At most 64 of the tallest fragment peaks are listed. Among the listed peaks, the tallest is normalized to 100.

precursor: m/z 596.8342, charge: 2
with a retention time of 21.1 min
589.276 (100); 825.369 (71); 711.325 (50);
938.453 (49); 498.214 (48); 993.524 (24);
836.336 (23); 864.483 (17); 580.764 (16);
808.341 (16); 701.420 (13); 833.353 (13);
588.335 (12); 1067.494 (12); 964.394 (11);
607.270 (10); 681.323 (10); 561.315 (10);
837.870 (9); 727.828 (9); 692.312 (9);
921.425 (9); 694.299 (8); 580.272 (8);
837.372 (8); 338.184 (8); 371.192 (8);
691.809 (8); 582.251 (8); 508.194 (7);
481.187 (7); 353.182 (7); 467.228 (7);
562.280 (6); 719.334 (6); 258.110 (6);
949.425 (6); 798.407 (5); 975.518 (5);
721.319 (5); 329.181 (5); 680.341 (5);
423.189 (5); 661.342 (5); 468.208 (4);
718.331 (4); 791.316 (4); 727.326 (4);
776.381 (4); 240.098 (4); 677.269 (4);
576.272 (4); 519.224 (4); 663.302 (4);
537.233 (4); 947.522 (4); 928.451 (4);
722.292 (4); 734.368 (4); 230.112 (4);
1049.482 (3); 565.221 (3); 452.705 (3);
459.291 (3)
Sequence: AKEYIEQIAK - 0.90
Modifications: none; Formula: C54H89N13O17; Monoisotopic mass: 1191.6499 Da; Precursor error: +3.3 ppm; Intensity explained: 13%; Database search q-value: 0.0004; Precursor neutral mass: 1191.654 Da
Peak labels: 459.29: y4, 588.34: y5, 701.42: y6, 864.48: y7, 993.52: y8, 561.32: y9 2+, 329.18: b3, 734.37: b6, 975.52: b8, 947.52: a8

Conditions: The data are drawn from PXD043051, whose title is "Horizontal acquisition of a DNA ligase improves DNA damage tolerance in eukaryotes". Origin (species): Adineta vaga. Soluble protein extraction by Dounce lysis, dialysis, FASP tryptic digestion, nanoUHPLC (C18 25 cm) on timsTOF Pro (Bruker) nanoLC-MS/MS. Conditions of this sample: material: whole animal soluble protein extract. Proteolytic enzyme: trypsin. Instrument: timsTOF Pro.